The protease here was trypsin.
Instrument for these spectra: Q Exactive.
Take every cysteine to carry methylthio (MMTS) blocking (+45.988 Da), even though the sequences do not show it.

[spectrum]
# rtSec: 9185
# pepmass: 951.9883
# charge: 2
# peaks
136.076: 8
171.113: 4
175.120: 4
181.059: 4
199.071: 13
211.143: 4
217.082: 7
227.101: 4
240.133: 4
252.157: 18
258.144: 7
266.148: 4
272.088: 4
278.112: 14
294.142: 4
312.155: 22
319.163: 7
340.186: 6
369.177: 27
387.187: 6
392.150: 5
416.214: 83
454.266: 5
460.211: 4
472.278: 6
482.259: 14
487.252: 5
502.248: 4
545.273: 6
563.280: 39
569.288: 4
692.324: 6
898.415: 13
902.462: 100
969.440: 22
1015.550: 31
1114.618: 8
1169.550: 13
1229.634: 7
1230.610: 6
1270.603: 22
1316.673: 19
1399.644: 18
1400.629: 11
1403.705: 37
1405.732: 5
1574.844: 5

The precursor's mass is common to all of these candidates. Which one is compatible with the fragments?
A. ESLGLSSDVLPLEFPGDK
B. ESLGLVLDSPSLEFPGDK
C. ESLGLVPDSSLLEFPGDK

Chosen: A (ESLGLSSDVLPLEFPGDK).

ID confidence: firm
Peak assignments: 171.113 (int. LG); 199.071 (b2-H2O); 211.143 (int. LP); 217.082 (b2); 240.133 (int. SLG-H2O); 258.144 (int. SLG); 312.155 (b3-H2O); 319.163 (y3); 340.186 (int. PLE); 369.177 (b4-H2O); 387.187 (b4); 416.214 (y4); 482.259 (b5-H2O); 487.252 (int. PLEF); 545.273 (y5-H2O); 563.280 (y5); 569.288 (b6-H2O); 692.324 (y6); 902.462 (y8); 1015.550 (y9); 1114.618 (y10); 1229.634 (y11); 1316.673 (y12); 1403.705 (y13)